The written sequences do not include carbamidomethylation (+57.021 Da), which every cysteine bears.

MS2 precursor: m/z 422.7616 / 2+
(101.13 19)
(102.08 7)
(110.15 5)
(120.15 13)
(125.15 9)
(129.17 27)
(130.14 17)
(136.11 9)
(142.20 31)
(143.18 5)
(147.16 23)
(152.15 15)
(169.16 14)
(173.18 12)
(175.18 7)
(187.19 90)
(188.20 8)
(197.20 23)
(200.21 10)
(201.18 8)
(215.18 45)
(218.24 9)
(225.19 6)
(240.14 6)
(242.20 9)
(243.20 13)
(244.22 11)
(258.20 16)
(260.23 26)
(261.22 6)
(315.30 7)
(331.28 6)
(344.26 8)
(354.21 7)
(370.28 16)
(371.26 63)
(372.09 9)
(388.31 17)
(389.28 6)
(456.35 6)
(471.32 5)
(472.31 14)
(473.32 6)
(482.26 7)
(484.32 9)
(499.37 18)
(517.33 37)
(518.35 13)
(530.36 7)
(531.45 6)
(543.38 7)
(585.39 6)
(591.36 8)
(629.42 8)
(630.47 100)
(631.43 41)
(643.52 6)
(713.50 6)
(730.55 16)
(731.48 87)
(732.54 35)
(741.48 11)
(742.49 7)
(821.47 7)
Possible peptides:
1. LTLEQLK, tentative, 50%
2. ITIEQLK, tentative, 50%
I/L variants: identical fragment masses.
Measured neutral mass: 843.509 Da
Peak annotations, assuming the first:
ion	m/z
y1	147.16
y2	260.23
y3	388.31
y4	517.33
y5	630.47
y6	731.48
b2	215.18
b5	585.39
y1-H2O	129.17
y2-H2O	242.20
y2-NH3	243.20
y3-H2O	370.28
y3-NH3	371.26
y4-H2O	499.37
y6-H2O	713.50
b2-H2O	197.20
a2	187.19
y3-NH3 isotope	372.09
y4 isotope	518.35
y5 isotope	631.43
y6 isotope	732.54

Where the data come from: The specimen is from Nitrosopumilus maritimus SCM1. Mid-exponential cells; proteins extracted by modified bead-beating method, trypsin digested; LC-MS/MS on Dionex nanoLC coupled to Thermo Orbitrap Fusion. Sample conditions: strain: SCM1; material: whole cells; medium: trace metal clean medium with 1 mM ammonia. Proteins were digested with trypsin. The spectra were recorded on Orbitrap Fusion. Expect fragment mass errors of up to 0.5 m/z.